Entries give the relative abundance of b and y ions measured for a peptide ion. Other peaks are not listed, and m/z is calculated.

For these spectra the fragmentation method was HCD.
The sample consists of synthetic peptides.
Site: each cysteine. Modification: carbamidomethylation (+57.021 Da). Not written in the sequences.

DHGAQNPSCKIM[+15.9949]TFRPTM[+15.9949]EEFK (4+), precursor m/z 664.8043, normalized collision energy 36
1017.478   0.04 <y16 2+>
968.952   0.03 <y15 2+>
897.402   0.03 <y7>
845.421   0.05 <y13 2+>
807.338   0.03 <b8>
802.041   0.03 <y20 3+>
781.373   0.12 <y12 2+>
724.831   0.04 <y11 2+>
678.655   0.06 <y16 3+>
651.313   0.06 <y10 2+>
623.253   0.40 <b6>
617.293   0.04 <y14 3+>
600.790   0.04 <y9 2+>
587.272   0.02 <b15 3+>
552.266   0.03 <y4>
509.210   0.18 <b5>
449.205   0.02 <y7 2+>
423.224   0.04 <y3>
381.152   0.16 <b4>
360.657   0.02 <b7 2+>
312.130   0.04 <b6 2+>
310.115   0.20 <b3>
294.181   0.43 <y2>
253.093   1.00 <b2>
147.113   0.57 <y1>

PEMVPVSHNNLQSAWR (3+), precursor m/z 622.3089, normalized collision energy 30
1408.708   0.06 <y12>
1212.587   0.07 <y10>
1125.555   0.06 <y9>
988.496   0.15 <y8>
884.433   0.10 <y15 2+>
874.453   0.09 <y7>
819.912   0.12 <y14 2+>
760.410   0.05 <y6>
754.392   0.13 <y13 2+>
740.365   0.01 <b7>
704.858   1.00 <y12 2+>
656.331   0.03 <y11 2+>
647.326   0.10 <y5>
606.797   0.18 <y10 2+>
563.281   0.11 <y9 2+>
553.258   0.02 <b10 2+>
519.267   0.06 <y4>
496.237   0.02 <b9 2+>
457.212   0.09 <b4>
432.235   0.02 <y3>
361.198   0.02 <y2>
358.143   0.27 <b3>
227.103   0.36 <b2>
175.119   0.04 <y1>

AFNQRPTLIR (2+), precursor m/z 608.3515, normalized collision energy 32
1041.584   0.53 <b9>
928.500   0.40 <b8>
815.416   0.04 <b7>
617.315   0.26 <b5>
599.388   0.88 <y5>
502.335   0.02 <y4>
499.299   0.09 <y8 2+>
464.754   0.08 <b8 2+>
461.214   0.03 <b4>
442.277   0.08 <y7 2+>
401.287   0.03 <y3>
333.156   0.09 <b3>
288.203   0.04 <y2>
219.113   0.24 <b2>
175.119   1.00 <y1>

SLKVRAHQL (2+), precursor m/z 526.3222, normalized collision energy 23
851.521   0.31 <y7>
792.484   0.48 <b7>
723.426   0.23 <y6>
460.775   1.00 <b8 2+>
426.264   0.56 <y7 2+>
260.160   0.22 <y2>

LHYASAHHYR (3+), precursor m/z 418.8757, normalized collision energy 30
841.406   0.23 <y7>
770.369   0.45 <y6>
683.337   0.17 <y5>
612.300   0.29 <y4>
571.268   0.20 <y9 2+>
502.738   0.89 <y8 2+>
475.241   1.00 <y3>
421.207   0.65 <y7 2+>
414.214   0.06 <b3>
385.688   0.31 <y6 2+>
342.172   0.05 <y5 2+>
338.182   0.48 <y2>
306.654   0.39 <y4 2+>
251.150   0.81 <b2>
238.124   0.57 <y3 2+>
175.119   0.45 <y1>

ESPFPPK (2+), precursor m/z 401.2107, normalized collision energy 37
672.372   0.01 <y6>
585.340   0.01 <y5>
488.287   0.07 <y4>
341.218   1.00 <y3>
314.135   0.03 <b3>
293.173   0.05 <y5 2+>
244.166   0.60 <y2>
217.082   0.03 <b2>
147.113   0.32 <y1>